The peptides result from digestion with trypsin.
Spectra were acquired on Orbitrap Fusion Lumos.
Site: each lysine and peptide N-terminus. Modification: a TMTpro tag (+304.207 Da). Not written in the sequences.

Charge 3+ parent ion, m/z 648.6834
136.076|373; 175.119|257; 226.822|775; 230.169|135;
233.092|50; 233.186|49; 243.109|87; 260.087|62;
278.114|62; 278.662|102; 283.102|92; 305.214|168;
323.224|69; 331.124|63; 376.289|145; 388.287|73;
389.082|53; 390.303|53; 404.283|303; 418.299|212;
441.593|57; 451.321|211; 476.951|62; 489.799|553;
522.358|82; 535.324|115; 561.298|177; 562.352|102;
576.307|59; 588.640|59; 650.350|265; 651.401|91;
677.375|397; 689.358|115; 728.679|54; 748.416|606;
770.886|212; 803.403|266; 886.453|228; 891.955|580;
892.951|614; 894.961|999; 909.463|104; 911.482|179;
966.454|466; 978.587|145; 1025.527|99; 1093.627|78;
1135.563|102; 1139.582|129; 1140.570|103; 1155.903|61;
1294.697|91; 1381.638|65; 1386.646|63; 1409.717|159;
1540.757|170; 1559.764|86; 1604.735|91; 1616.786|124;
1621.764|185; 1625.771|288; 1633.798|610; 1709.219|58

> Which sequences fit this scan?
VMDSNDLEKER
How sure: confident, 99%
Next best: -

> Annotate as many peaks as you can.
y1 (175.119) | y5 (978.587) | y5^2 (489.799) | y6 (1093.627) | y8 (1294.697) | y9 (1409.717) | y10 (1540.757) | y10^2 (770.886) | b1 (404.283) | b2 (535.324) | b3 (650.350) | b6 (966.454) | a1 (376.289) | whole tag (305.214)